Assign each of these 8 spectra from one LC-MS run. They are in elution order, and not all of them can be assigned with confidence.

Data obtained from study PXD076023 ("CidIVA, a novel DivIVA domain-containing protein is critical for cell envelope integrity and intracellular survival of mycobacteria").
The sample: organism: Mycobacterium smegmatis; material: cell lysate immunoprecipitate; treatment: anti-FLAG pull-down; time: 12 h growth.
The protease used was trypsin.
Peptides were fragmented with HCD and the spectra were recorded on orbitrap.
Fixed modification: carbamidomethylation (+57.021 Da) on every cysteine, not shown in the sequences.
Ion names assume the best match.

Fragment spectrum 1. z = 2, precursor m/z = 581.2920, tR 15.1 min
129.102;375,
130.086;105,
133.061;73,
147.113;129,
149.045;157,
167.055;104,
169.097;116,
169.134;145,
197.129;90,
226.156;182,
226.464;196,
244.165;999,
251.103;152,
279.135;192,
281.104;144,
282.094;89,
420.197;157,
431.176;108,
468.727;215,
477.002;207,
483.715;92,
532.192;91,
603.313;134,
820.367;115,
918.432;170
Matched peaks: 147.113 = y(1), 244.165 = y(2), 603.313 = y(5), 431.176 = b(4), 129.102 = y(1)-H2O, 130.086 = y(1)-NH3, 226.156 = y(2)-H2O
Sequence: VDDTKPFDPK
Chance of being right: 0.90
Could also be: none

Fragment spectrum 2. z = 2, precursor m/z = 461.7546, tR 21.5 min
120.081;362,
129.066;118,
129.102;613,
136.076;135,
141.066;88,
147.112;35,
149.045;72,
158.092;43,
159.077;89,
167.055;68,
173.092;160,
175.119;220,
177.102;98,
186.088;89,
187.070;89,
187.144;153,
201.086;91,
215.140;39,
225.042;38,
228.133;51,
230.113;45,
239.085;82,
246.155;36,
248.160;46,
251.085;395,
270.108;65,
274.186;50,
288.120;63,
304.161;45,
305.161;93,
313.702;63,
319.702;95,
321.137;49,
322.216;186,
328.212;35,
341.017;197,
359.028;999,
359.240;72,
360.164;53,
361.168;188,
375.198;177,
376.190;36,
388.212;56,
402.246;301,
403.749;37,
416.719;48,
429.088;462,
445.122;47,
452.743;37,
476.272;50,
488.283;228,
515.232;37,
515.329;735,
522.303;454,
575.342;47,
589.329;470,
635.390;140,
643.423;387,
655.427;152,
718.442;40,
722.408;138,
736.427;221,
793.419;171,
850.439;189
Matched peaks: 175.119 = y(1), 246.155 = y(2), 359.240 = y(3), 522.303 = y(4), 635.390 = y(5), 736.427 = y(6), 187.070 = b(2), 288.120 = b(3), 158.092 = y(1)-NH3, 270.108 = b(3)-H2O, 159.077 = a(2), 452.743 = parent-H2O(2+), 136.076 = immonium Y
Sequence: GETIYLAR
Chance of being right: 0.95
Could also be: none

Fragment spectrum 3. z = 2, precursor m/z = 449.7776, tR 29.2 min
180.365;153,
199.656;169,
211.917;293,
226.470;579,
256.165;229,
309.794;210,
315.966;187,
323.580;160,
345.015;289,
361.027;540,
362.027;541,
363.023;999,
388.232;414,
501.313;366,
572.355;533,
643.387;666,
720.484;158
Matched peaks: 388.232 = y(4), 501.313 = y(5), 572.355 = y(6), 643.387 = y(7), 256.165 = b(3)
Sequence: AALAALGVGR
Chance of being right: 0.90
Could also be: none

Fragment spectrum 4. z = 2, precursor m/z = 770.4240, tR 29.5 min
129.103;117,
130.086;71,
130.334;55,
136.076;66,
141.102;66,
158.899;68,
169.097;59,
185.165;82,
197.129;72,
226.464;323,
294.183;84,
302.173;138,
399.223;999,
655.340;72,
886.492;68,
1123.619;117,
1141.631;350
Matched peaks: 302.173 = y(3), 399.223 = y(4), 886.492 = b(10), 1141.631 = b(13), 1123.619 = b(13)-H2O, 141.102 = internal-AP-CO, 169.097 = internal-AP, 197.129 = internal-PV, 294.183 = internal-PPV
Sequence: KLGAALSTGSPSAPPVS
Chance of being right: 0.60
Could also be: something else (prob. 0.40)

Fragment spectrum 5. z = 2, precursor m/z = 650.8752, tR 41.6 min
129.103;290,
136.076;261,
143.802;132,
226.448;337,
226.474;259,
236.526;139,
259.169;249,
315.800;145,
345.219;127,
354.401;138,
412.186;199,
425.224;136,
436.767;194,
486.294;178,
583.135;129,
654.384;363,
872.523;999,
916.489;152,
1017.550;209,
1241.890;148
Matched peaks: no ion series assigned
Sequence: unassigned

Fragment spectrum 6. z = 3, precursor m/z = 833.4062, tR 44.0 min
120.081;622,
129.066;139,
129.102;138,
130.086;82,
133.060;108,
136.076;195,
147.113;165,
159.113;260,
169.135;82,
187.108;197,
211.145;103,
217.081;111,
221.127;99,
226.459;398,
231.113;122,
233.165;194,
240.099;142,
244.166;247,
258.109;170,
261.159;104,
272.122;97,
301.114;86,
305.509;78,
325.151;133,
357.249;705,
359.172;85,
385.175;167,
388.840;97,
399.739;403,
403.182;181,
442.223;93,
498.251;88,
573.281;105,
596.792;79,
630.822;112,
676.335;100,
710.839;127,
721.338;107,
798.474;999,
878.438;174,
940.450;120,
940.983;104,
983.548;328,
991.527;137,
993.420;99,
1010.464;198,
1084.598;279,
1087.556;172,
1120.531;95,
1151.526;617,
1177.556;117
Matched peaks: 147.113 = y(1), 357.249 = y(3), 798.474 = y(8), 399.739 = y(8)(2+), 983.548 = y(10), 1084.598 = y(11), 261.159 = b(2), 721.338 = b(6), 129.102 = y(1)-H2O, 130.086 = y(1)-NH3, 993.420 = b(9)-NH3, 233.165 = a(2), 211.145 = internal-PL, 240.099 = internal-EQ-H2O, 258.109 = internal-EQ, 272.122 = internal-AAE, 120.081 = immonium F
Sequence: FLSQNMM(ox)AAEQFTGQPGSTVPLK
Chance of being right: 0.75
Could also be: FLSQNM(ox)MAAEQFTGQPGSTVPLK (prob. 0.10)

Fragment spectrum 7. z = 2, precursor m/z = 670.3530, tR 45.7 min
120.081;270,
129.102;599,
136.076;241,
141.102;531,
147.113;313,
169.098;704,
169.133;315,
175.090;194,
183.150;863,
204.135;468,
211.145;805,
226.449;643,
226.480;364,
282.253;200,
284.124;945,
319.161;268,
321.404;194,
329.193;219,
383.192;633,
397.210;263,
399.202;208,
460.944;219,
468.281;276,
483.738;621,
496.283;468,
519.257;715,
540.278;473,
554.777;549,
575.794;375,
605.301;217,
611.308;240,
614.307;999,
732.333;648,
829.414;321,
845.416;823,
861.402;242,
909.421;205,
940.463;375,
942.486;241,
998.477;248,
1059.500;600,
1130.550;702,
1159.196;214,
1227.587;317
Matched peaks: no ion series assigned
Sequence: no peptide assigned

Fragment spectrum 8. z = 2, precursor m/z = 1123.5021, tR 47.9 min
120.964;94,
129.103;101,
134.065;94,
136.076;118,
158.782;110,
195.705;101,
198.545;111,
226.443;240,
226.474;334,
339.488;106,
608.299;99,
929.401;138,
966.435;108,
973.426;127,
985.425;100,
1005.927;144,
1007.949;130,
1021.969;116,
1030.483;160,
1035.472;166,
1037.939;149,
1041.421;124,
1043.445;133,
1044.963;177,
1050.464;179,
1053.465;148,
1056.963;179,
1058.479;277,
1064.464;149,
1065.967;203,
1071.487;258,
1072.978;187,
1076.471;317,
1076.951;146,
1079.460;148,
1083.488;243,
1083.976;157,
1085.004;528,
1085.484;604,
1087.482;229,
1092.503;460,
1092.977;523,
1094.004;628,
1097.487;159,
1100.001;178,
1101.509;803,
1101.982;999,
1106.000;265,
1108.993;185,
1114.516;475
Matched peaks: no ion series assigned
Sequence: unknown